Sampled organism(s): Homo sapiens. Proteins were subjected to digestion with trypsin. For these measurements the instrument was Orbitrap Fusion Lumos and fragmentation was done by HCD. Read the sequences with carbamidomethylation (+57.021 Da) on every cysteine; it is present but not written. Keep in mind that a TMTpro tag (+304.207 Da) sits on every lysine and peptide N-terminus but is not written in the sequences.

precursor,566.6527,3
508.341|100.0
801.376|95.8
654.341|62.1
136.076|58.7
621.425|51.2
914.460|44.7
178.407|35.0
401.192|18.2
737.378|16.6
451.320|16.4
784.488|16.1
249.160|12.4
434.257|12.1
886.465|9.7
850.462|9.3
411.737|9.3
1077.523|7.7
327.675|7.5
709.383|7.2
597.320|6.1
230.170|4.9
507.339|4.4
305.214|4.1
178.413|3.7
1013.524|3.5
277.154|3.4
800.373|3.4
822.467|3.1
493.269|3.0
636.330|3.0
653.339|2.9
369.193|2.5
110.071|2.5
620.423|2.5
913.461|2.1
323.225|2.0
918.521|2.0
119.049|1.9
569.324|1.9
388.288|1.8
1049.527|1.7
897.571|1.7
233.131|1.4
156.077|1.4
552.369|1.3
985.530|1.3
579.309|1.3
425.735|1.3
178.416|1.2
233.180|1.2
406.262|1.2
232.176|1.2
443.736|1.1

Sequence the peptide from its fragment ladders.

Precursor: m/z 566.6527; charge: 3+; neutral mass: 1696.936 Da.

The y series goes from the C-terminus, and its starting value is water plus a proton (19.018):
y1 451.320: +432.302 = K(+304.21)
y2 508.341: +57.021 = G
y3 621.425: +113.084 = L/I
y4 784.488: +163.063 = Y
y5 897.571: +113.083 = L/I
From the last y ion to the whole peptide (MH+): 800.37 = residues left unassigned

Take a proton (1.007) as the start and read the b series from the N-terminus:
b1 434.257: +433.250 = E with the terminal +304.21
b2 597.320: +163.063 = Y
b3 654.341: +57.021 = G
b4 801.376: +147.035 = M(+15.99)
b5 914.460: +113.084 = L/I
b6 1077.523: +163.063 = Y
Between the last b ion and the whole peptide (MH+ - H2O): 602.41 = residues left unassigned

The sequence assigned to this spectrum is EYGM(ox)IYLGK, and its computed mass is 1696.936 Da. The mass differences alone cannot distinguish L from I.

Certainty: high
Fragment matches: 508.341 y2+; 801.376 b4+; 654.341 b3+; 136.076 Y immonium; 621.425 y3+; 914.460 b5+; 737.378 b4-CH4SO+; 451.320 y1+; 784.488 y4+; 249.160 int. IY-CO; 434.257 b1+; 886.465 a5+; 850.462 b5-CH4SO+; 1077.523 b6+; 597.320 b2+; 305.214 cleaved tag; 1013.524 b6-CH4SO+; 277.154 int. IY; 636.330 b3-H2O+; 569.324 a2+; 1049.527 a6+; 897.571 y5+; 579.309 b2-H2O+; 406.262 a1+